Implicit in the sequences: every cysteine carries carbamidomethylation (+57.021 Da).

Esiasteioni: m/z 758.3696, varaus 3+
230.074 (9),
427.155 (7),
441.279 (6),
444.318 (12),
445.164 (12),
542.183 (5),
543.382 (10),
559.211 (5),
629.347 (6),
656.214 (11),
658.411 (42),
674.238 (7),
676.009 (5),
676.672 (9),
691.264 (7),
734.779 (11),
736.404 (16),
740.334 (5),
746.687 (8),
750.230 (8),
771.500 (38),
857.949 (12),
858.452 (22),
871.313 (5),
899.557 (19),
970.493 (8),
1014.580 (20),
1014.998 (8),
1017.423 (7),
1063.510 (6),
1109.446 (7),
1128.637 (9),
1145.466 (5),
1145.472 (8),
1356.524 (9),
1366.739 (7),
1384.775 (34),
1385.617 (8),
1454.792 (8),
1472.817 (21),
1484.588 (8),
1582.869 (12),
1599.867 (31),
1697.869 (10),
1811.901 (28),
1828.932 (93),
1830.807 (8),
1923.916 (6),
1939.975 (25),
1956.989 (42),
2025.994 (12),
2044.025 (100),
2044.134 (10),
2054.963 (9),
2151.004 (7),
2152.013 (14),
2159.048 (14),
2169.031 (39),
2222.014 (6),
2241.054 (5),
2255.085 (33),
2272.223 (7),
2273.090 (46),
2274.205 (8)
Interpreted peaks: 444.32 (y4), 543.38 (y5 +V), 658.41 (y6 +D), 771.50 (y7 +I), 899.56 (y8 +Q), 1014.58 (y9 +D), 1128.64 (y10 +N), 1384.78 (y12 +KQ), 736.40 (y13(2+) +S), 1599.87 (y14 +Q), 857.95 (y15(2+) +D), 1828.93 (y16 +N), 1956.99 (y17 +Q), 2044.03 (y18 +S), 2159.05 (y19 +D), 230.07 (b2 +ND), 445.16 (b4 +SQ), 559.21 (b5 +N), 674.24 (b6 +D), 1017.42 (b9 +QSK), 1145.47 (b10 +Q), 441.28 (y8-18(2+)), 1454.79 (y13-17), 1697.87 (y15-17), 1811.90 (y16-17), 1939.98 (y17-17), 970.49 (y17-17(2+)), 2025.99 (y18-18), 427.16 (b4-18), 542.18 (b5-17), 871.31 (b8-18), 1356.52 (b12-18), 1484.59 (b13-18), 2273.09 (parent), 858.45 (y15(2+) isotope)
Ranked matches:
1. NDSQNDQSKQNDQIDVLLAK - high
Modifications: none; Monoisotopic mass: 2272.0931 Da; Mass error: -2.7 ppm; Backbone bonds with an ion: 16 of 19; Protein's organism: Escherichia coli; Measured neutral mass: 2272.087 Da

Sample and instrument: Species listed for the study: Saccharomyces cerevisiae and Escherichia coli str. K-12 substr. W3110. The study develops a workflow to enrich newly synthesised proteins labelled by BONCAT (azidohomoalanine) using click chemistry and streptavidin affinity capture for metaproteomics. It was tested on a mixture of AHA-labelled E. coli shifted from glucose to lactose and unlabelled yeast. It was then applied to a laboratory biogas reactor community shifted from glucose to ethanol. Ball-mill lysis, acetone or methanol/chloroform protein extraction, click-chemistry biotin tagging, enrichment on amino acid-blocked streptavidin beads with DTT elution, FASP tryptic digestion; nanoLC timsTOF Pro in PASEF mode. Experimental condition: extract: newly synthesised protein eluate (amino acid-blocked streptavidin beads). Proteins were digested with trypsin. Instrument: Bruker Daltonics timsTOF series.